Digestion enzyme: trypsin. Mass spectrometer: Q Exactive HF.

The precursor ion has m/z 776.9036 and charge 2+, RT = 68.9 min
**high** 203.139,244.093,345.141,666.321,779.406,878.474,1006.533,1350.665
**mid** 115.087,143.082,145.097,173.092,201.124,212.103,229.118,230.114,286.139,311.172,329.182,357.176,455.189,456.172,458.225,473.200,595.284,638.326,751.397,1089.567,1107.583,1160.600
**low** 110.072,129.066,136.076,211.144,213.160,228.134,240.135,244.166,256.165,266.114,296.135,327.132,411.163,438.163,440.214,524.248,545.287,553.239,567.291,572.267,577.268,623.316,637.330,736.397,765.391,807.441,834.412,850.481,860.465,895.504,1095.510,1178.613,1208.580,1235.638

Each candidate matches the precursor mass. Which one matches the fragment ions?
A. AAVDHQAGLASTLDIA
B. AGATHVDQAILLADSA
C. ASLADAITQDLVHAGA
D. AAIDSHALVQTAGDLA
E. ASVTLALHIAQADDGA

Choice D, AAIDSHALVQTAGDLA.

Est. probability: 99%
Annotation:
110.07: Imm-H
115.09: a2+
129.07: internal AG
143.08: b2+
145.10: internal TA-CO
173.09: internal TA
201.12: internal ID-CO
203.14: y2+
212.10: internal QT-H2O
213.16: internal LV
228.13: internal VQ
229.12: internal ID
230.11: internal QT
244.09: internal AGD
256.17: b3+
286.14: internal GDL
296.14: internal SHA
311.17: internal VQT-H2O
329.18: internal VQT
345.14: internal TAGD
357.18: y4-H2O+
411.16: internal DSHA
440.21: b5-H2O+
458.23: b5+
545.29: b11-H2O++
567.29: a6+
577.27: b6-H2O+
595.28: b6+
638.33: a7+
666.32: b7+
779.41: b8+
850.48: a9+
860.47: b9-H2O+
878.47: b9+
1006.53: b10+
1089.57: b11-H2O+
1107.58: b11+
1160.60: b12-H2O+
1178.61: b12+
1235.64: b13+
1350.67: b14+